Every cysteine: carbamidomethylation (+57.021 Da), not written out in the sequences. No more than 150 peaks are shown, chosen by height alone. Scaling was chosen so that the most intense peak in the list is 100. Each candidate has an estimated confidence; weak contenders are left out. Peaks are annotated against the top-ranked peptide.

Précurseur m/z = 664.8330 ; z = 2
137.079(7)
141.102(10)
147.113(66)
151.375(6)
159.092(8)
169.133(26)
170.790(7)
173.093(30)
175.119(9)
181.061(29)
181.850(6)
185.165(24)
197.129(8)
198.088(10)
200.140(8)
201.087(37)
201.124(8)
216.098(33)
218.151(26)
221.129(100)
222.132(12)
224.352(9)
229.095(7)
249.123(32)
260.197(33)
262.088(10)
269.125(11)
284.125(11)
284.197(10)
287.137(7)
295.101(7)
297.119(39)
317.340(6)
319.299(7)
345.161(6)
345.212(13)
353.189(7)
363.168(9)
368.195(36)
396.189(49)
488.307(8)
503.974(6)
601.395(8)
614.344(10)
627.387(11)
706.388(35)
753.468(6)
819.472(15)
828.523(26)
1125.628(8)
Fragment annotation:
147.113	y(1) +K
218.151	y(2) +A
706.388	y(6)
819.472	y(7) +L
249.123	b(2) +TF
363.168	b(3) +N
200.140	y(2)-H2O
201.124	y(2)-NH3
345.161	b(3)-H2O
221.129	a(2)
222.132	a(2) 13C
Match: TFNM[Oxidation]LFNNLAK
Reliability: very likely, 90%
Next best: none
Chemical formula: C60H93N15O17S; Precursor error: -6.0 ppm; Cleavages seen: 6 of 10; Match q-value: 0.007; Observed mass: 1327.651 Da

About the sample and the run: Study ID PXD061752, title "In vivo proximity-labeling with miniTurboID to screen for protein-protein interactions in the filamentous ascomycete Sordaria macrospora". The biological source of the sample is Sordaria macrospora. Proteins were cut into peptides with trypsin. Tandem mass spectra were obtained on Q Exactive HF. Charge deconvolution was applied to those fragments whose charge was readable.